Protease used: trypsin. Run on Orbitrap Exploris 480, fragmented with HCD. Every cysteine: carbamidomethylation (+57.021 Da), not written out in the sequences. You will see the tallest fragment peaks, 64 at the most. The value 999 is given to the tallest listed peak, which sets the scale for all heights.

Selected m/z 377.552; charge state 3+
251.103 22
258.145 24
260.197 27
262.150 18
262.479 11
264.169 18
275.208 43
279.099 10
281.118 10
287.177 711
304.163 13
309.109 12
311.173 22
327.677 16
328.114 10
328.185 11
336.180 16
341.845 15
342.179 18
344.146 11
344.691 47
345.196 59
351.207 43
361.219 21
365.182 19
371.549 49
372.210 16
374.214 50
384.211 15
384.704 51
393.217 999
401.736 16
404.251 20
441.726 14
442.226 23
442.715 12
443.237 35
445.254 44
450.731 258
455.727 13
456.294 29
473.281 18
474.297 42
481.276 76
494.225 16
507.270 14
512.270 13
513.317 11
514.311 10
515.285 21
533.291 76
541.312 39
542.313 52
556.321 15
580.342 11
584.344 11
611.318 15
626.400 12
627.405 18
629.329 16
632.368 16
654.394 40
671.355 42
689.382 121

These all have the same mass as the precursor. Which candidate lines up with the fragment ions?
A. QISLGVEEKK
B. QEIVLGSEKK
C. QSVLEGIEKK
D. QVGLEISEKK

A = QISLGVEEKK.

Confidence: 0.99
Assignments: y(2) 275.208 | y(3) 404.251 | y(4) 533.291 | y(5) 632.368 | y(6) 689.382 | y(6)^2+ 345.196 | y(7)^2+ 401.736 | y(8)^2+ 445.254 | y(4)-H2O 515.285 | y(4)-H2O^2+ 258.145 | b(3)-H2O 311.173 | b(5)-H2O 481.276 | b(6)-H2O 580.342 | p-H2O^3+ 371.549
Looks chimeric with: ARDVVIVGAAR (3+), giving y(4) 374.214 | y(5) 473.281 | b(5) 541.312 | b(6) 654.394